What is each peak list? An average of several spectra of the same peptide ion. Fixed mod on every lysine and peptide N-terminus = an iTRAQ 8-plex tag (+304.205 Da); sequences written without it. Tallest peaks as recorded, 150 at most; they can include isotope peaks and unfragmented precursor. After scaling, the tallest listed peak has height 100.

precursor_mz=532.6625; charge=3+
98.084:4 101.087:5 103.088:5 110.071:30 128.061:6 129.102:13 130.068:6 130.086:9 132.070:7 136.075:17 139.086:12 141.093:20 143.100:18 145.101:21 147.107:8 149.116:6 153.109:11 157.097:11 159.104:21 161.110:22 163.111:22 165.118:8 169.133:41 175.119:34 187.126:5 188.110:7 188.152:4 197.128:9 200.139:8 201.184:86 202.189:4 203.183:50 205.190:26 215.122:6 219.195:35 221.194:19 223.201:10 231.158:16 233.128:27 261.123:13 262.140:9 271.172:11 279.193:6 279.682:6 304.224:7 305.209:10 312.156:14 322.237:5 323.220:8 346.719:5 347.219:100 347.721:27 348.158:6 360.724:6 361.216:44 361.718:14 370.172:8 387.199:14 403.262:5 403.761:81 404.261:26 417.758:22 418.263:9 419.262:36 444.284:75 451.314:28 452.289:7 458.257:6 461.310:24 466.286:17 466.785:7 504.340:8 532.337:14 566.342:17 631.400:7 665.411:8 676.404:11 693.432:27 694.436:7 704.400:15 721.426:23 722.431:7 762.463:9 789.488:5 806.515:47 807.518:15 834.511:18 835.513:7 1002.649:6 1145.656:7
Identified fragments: [(136.075, "Y immonium"), (231.158, "b_1 2+"), (271.172, "b_2-NH3 2+"), (279.682, "b_2 2+"), (305.209, "intact tag"), (312.156, "internal PVD"), (361.216, "b_3 2+"), (361.718, "b_3 2+ isotope"), (417.758, "b_4 2+"), (418.263, "b_4 2+ isotope"), (451.314, "y_1"), (461.310, "b_1"), (466.286, "b_5 2+"), (466.785, "b_5 2+ isotope"), (566.342, "y_2"), (665.411, "y_3"), (693.432, "a_3"), (694.436, "a_3 isotope"), (704.400, "b_3-NH3"), (721.426, "b_3"), (722.431, "b_3 isotope"), (762.463, "y_4"), (806.515, "a_4"), (807.518, "a_4 isotope"), (834.511, "b_4"), (835.513, "b_4 isotope"), (1145.656, "b_7")]
Putative IDs:
  RPYIPVDK: near certain, 99%
Modified residues: only the fixed ones
Chemical formula: C60[13C]14H122N18[15N]2O18
Calculated monoisotopic mass: 1594.9656 Da
Protein's organism: Arabidopsis thaliana

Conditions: The material is from Arabidopsis thaliana. For these spectra the fragmentation method was HCD.